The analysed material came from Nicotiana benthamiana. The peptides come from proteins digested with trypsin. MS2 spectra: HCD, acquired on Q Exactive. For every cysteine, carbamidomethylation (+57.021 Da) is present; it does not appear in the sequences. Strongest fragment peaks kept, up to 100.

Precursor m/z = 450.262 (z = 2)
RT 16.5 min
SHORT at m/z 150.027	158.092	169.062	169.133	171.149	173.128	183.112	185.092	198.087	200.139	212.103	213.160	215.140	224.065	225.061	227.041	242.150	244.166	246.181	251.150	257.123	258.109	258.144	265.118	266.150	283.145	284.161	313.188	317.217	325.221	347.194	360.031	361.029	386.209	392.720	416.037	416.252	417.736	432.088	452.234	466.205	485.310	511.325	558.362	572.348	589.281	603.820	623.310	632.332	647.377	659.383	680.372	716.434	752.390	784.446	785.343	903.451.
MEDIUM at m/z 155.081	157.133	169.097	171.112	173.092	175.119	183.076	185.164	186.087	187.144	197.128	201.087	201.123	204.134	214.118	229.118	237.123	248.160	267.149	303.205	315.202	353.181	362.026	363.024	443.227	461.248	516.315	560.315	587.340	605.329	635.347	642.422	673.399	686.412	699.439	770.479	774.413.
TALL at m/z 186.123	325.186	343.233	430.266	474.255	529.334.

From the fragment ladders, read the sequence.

Taking the precursor at m/z 450.262 with its charge of 2+, we get a neutral mass of 898.509 Da.

The y ladder begins at 19.018 (water plus a proton) and is read from the C-terminus:
y2 246.181: +227.163 = a gap consistent with K + V
y3 343.233: +97.052 = P
y4 430.266: +87.033 = S
y5 529.334: +99.068 = V
y6 642.422: +113.088 = L/I
y7 699.439: +57.017 = G
y8 770.479: +71.040 = A
The whole peptide (MH+) lies 129.04 above the last y ion, matching E

For the b series, read from the N-terminus and start from a proton (1.007):
b2 201.087: +200.080 = a gap consistent with A + E
b3 258.109: +57.022 = G

Putting the steps together: EAGLVSP(227.163 Da). This is not a full sequence. L = Leu or Ile.

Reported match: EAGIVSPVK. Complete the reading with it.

- VK: calculated 227.163, observed 227.163
Peptide mass: 898.512 Da (calculated).

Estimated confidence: 0.99
Peak identities: 173.092 a2, 183.076 b2-H2O, 201.087 b2, 242.150 internal-AGI, 246.181 y2, 258.109 b3, 266.150 internal-VSP-H2O, 284.161 internal-VSP, 325.221 y3-H2O, 343.233 y3, 353.181 b4-H2O, 430.266 y4, 511.325 y5-H2O, 529.334 y5, 642.422 y6, 699.439 y7, 770.479 y8